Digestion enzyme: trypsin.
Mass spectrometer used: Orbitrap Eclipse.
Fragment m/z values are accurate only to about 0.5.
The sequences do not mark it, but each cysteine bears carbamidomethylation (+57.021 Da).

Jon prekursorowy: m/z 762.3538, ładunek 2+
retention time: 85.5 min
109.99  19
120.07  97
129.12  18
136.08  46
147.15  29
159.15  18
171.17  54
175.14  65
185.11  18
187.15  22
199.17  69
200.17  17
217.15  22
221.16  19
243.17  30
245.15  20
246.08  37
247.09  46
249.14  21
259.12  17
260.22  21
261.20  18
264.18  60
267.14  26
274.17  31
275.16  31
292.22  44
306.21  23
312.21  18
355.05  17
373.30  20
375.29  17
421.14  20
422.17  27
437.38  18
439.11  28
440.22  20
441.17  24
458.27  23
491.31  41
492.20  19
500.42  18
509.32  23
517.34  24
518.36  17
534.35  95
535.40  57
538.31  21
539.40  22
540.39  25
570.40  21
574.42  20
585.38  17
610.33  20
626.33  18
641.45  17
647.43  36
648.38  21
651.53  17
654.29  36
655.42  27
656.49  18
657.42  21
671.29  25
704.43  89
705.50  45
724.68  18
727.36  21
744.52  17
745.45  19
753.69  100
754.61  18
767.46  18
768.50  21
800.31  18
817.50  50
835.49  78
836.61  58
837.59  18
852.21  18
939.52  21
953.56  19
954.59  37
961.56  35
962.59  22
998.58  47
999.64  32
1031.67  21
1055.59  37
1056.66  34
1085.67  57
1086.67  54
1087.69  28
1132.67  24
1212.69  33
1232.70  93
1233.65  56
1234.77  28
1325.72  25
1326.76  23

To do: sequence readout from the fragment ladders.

Precursor m/z = 762.3538, charge = 2+, neutral mass = 1522.693 Da.

From a start of water plus a proton (19.018), the y ions read from the C-terminal end:
y1 175.14: +156.12 = R
y3 437.38: +262.24 = maybe D + F, or D + M(+15.99), or M + M, or V + Y; order not shown
y4 534.35: +96.97 = P
y5 647.43: +113.08 = L/I
y6 704.43: +57.00 = G
y7 835.49: +131.06 = M
y8 998.58: +163.09 = Y
y9 1085.67: +87.09 = S
y10 1232.70: +147.03 = F
From the last y ion up to MH+: 291.00 = maybe C(+57.02) + M, or K/Q + Y; order not shown

The steps fix [291.00]FSYMGLP[262.24]R, where a mass stands for residues that they leave open. Each L may be isoleucine.

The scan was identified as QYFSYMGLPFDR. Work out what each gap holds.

- QY: calculated 291.122, observed 291.00
- FD: calculated 262.095, observed 262.24
Whole peptide: calculated 1522.691 Da, measured 1522.693.

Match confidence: very strong
Matched peaks: 120.07 immonium F | 136.08 immonium Y | 175.14 y1 | 264.18 a2 | 274.17 b2-H2O | 275.16 b2-NH3 | 292.22 b2 | 422.17 b3-NH3 | 437.38 y3 | 509.32 b4-NH3 | 517.34 y4-NH3 | 534.35 y4 | 647.43 y5 | 671.29 b5-H2O | 704.43 y6 | 705.50 y6 iso1 | 753.69 prec-H2O++ | 835.49 y7 | 998.58 y8 | 999.64 y8 iso1 | 1085.67 y9 | 1232.70 y10 | 1233.65 y10 iso1